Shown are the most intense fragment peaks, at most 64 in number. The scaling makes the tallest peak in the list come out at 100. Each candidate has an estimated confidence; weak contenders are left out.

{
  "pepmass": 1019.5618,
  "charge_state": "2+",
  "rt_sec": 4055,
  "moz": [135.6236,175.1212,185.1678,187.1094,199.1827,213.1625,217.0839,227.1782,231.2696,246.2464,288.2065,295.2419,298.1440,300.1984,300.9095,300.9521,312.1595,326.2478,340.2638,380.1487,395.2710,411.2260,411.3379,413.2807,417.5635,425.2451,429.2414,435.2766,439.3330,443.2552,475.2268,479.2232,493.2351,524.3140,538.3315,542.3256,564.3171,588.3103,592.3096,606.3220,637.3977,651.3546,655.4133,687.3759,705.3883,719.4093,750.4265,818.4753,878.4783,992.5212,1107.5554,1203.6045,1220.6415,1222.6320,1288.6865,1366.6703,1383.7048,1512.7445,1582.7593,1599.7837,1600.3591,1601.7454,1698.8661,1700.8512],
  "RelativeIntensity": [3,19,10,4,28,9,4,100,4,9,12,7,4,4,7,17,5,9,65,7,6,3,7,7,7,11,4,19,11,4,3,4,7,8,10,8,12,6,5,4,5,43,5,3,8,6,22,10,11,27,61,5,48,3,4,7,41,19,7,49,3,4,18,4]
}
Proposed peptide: LLIVSEYLDNQVSEFLR
Confidence: confident
Error: +15.1 ppm
Backbone bonds with an ion: 15 of 16
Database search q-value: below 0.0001
Order not shown by the fragments: none
Fragment annotation:
m/z 175.12: y(1)
m/z 185.17: internal-IV-CO
m/z 187.11: internal-VS
m/z 199.18: a(2)
m/z 213.16: internal-IV
m/z 217.08: internal-SE
m/z 227.18: b(2)
m/z 288.21: y(2)
m/z 326.25: internal-LIV
m/z 340.26: b(3)
m/z 380.15: internal-SEY
m/z 411.34: a(4)
m/z 413.28: internal-LIVS
m/z 429.24: internal-IVSE
m/z 435.28: y(3)
m/z 439.33: b(4)
m/z 493.24: internal-SEYL
m/z 564.32: y(4)
m/z 637.40: b(6)-H2O
m/z 651.35: y(5)
m/z 655.41: b(6)
m/z 750.43: y(6)
m/z 818.48: b(7)
m/z 878.48: y(7)
m/z 992.52: y(8)
m/z 1107.56: y(9)
m/z 1203.60: y(10)-NH3
m/z 1220.64: y(10)
m/z 1288.69: b(11)
m/z 1366.67: y(11)-NH3
m/z 1383.70: y(11)
m/z 1512.74: y(12)
m/z 1582.76: y(13)-NH3
m/z 1599.78: y(13)
m/z 1698.87: y(14)

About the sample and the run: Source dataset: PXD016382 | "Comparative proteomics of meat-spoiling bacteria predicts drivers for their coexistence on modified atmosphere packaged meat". Digestion of the proteins employed trypsin. Mass spectrometer Q Exactive HF-X, fragmentation HCD.